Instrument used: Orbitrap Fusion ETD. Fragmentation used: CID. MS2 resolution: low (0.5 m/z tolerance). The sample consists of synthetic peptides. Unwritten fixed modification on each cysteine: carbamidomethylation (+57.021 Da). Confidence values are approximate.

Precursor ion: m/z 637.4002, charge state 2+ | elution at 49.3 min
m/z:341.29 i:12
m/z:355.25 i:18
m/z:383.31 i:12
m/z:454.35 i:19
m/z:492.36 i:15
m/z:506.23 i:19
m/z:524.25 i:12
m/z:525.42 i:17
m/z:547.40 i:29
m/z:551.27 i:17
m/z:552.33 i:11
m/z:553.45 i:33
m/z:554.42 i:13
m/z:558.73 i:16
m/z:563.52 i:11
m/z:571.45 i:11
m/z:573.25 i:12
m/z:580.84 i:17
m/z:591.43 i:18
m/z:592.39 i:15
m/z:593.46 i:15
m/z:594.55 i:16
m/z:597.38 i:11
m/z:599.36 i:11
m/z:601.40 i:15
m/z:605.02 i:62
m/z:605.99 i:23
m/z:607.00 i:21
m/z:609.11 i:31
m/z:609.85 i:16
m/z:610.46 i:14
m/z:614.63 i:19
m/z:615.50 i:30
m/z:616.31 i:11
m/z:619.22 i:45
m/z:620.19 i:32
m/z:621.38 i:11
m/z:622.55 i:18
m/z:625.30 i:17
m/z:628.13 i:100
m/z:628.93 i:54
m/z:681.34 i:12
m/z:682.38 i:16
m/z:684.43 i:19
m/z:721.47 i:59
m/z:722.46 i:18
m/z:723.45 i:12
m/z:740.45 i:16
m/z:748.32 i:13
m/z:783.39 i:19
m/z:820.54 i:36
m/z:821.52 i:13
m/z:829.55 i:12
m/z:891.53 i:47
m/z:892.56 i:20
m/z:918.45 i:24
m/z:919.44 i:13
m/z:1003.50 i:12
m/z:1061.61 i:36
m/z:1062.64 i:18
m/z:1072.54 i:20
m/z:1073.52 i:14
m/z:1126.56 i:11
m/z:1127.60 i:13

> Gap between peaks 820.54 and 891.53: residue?
Gap: 70.99 | Match: alanine (A) | Residue mass: 71.04

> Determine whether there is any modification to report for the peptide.
Nope.

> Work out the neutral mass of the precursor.
Neutral mass = 2 × (m/z − 1.00728) = 1272.786 Da.

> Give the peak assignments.
551.27 is y5; 721.47 is y7 +GL; 820.54 is y8 +V; 891.53 is y9 +A; 1061.61 is y11 +GL; 383.31 is b4; 454.35 is b5 +A; 553.45 is b6 +V; 610.46 is b7 +G; 355.25 is a4; 628.13 is p-H2O++; 554.42 is b6 13C; 722.46 is y7 13C; 821.52 is y8 13C; 892.56 is y9 13C; 1062.64 is y11 13C

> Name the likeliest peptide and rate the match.
LVGLAVGLYAGIK (confidence 99%)

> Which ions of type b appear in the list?
b4, b5, b6 and b7.

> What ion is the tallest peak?
m/z: 628.13 | Ion: p-H2O++ | Description: the whole peptide after loss of water

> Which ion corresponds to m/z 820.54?
The peak at m/z 820.54 is the ion y8, which here means the last 8 residues (VGLYAGIK), charge 1+.

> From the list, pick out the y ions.
y5, y7, y8, y9 and y11.